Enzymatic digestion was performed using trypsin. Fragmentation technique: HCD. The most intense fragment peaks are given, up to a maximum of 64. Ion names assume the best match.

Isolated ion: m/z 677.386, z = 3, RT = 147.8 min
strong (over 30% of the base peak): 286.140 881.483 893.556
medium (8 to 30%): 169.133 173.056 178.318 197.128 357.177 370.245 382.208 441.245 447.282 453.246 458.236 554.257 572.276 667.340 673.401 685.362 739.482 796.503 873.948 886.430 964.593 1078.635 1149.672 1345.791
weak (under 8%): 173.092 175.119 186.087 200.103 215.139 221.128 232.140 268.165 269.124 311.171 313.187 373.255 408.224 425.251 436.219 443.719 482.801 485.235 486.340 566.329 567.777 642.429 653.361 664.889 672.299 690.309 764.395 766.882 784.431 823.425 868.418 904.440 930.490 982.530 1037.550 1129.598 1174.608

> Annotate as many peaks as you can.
[(169.133, "PV-CO internal"), (173.056, "b1"), (175.119, "y1"), (186.087, "AN internal"), (197.128, "PV internal"), (200.103, "AQ internal"), (268.165, "PVA internal"), (286.140, "b2"), (311.171, "GPGV internal"), (313.187, "LAQ internal"), (357.177, "b3"), (370.245, "y7²⁺"), (373.255, "y3"), (382.208, "PVAN internal"), (408.224, "PGPGV internal"), (447.282, "y9²⁺"), (453.246, "PVANA internal"), (482.801, "y10²⁺"), (485.235, "b4"), (486.340, "y4"), (554.257, "b5-H2O"), (642.429, "y6"), (664.889, "y14-NH3²⁺"), (667.340, "b6-H2O"), (673.401, "y14²⁺"), (739.482, "y7"), (764.395, "b7-H2O"), (796.503, "y8"), (893.556, "y9"), (964.593, "y10"), (1078.635, "y11"), (1149.672, "y12"), (1345.791, "y14")]

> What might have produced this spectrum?
* [Carbamyl]-ELAQSLPVANAPGPGVIVVR | probable, 90%

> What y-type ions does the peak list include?
y1, y3, y4, y6, y7, y8, y9, y10, y11, y12 and y14.